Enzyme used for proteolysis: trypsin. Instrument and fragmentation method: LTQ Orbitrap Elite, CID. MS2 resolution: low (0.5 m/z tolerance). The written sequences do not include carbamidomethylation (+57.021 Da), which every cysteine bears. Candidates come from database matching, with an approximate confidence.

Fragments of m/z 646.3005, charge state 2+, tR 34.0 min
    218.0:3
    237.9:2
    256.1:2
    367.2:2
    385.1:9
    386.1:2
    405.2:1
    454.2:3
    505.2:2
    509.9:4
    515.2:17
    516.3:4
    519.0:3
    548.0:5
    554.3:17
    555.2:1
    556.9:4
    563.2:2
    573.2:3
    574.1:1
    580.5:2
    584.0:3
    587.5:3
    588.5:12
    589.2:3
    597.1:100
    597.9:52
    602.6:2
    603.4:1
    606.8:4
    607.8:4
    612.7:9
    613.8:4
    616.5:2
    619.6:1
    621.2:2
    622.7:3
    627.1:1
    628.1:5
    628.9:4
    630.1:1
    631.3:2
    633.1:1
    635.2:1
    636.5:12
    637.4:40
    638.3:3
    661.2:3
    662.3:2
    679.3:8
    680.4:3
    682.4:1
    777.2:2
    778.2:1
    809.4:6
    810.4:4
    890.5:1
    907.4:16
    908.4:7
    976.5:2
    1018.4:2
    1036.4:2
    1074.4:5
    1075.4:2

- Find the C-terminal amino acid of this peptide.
  K (lysine).

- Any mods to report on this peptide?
  Yes. Reportable: phosphorylation on S7.

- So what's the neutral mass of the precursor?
  The calculation (m/z − 1.00728) × 2 returns 1290.586 Da.

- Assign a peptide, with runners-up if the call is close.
  SPAEPKS(ph)PAEAK (confidence 99%)

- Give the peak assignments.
  218.0 = y2, 385.1 = b4, 386.1 = b4 M+1, 515.2 = y5, 516.3 = y5 M+1, 554.3 = y10++, 597.1 = parent-H3PO4++, 637.4 = parent-H2O++, 679.3 = b7-H3PO4, 680.4 = b7-H3PO4 M+1, 809.4 = y8-H3PO4, 907.4 = y8, 908.4 = y8 M+1, 976.5 = b10-H3PO4, 1036.4 = y9, 1074.4 = b10, 1075.4 = b10 M+1

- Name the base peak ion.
  m/z 597.1 is assigned as parent-H3PO4++, that is, the whole peptide after loss of phosphoric acid.

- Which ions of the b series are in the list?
  b4 and b10.

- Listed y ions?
  y2, y5, y8, y9 and y10.